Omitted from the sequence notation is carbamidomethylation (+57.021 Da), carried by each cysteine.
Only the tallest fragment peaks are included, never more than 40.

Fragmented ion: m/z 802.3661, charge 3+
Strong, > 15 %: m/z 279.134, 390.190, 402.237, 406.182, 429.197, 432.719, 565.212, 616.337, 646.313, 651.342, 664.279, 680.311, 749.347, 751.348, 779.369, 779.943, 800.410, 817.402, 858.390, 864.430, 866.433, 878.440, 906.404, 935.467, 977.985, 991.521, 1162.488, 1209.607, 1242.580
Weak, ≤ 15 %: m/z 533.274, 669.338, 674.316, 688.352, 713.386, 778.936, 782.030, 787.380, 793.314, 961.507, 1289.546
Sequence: ACDAFVELADASGYALAM(+15.99)MPSAK
Reliability: 95%
Runners-up: nothing close
Modifications: oxidation on M18
Elemental formula: C103H161N25O35S3
Calculated mass: 2404.0749 Da
Precursor neutral mass: 2404.076 Da
Residues the ladder does not order: A1-F5, A9-A11, S12-Y14, P20-K23
Marked peaks: 402.24 [y(4)]; 429.20 [int ELAD]; 432.72 [y(8) 2+]; 533.27 [y(5)]; 565.21 [b(5)]; 664.28 [b(6)]; 680.31 [y(6)]; 751.35 [y(7)]; 793.31 [b(7)]; 864.43 [y(8)]; 906.40 [b(8)]; 935.47 [y(9)]; 1242.58 [y(12)]; 1289.55 [b(13)-H2O]

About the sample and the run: The sample originates from Arabidopsis thaliana. The sample: extract: IgG bead affinity purification, in-gel tryptic digest. Protein digestion was performed with trypsin. Measurements were performed with maXis as the instrument.